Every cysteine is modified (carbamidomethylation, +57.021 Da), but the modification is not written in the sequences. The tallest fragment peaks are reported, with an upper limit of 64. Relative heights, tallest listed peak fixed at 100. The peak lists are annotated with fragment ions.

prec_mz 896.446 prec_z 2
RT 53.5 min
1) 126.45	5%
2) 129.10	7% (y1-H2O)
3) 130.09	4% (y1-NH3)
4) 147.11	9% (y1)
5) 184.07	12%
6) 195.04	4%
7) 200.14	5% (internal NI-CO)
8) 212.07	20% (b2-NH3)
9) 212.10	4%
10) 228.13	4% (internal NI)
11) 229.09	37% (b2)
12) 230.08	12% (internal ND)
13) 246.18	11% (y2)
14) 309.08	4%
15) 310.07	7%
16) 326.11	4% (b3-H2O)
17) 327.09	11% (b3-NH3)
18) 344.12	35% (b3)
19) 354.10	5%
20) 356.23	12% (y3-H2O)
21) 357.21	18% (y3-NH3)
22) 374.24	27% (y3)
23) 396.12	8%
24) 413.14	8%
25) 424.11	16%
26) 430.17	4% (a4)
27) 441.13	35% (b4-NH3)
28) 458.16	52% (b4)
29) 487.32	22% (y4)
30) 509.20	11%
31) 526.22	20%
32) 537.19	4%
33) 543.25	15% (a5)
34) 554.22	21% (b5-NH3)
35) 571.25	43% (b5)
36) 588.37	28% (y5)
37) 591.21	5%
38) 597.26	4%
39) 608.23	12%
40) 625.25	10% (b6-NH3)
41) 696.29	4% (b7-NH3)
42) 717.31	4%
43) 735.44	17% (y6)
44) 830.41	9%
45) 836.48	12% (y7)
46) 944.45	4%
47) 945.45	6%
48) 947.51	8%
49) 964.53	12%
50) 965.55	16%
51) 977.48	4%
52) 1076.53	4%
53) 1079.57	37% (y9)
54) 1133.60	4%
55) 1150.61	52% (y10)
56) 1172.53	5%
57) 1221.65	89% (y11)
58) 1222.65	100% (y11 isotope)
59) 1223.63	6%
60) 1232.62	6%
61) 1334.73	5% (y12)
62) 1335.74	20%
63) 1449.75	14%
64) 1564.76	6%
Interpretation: NNDNIAADQTFTIQVK - 99%
Molecular formula: C76H122N22O28; Calculated monoisotopic mass: 1790.8799 Da; Explained intensity: 75%; Bond coverage: 13 of 15; Order taken from the database: D8-Q9

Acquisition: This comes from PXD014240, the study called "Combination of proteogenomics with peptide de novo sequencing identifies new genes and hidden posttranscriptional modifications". Sample origin: Sordaria macrospora. Sample conditions: strain: R19027 (wild type); genotype: wild type; genome: PRJNA391581; material: mycelium; time: 7 days; medium: BMM liquid medium; method: trypsin digestion, pH 8. Cleaved with trypsin.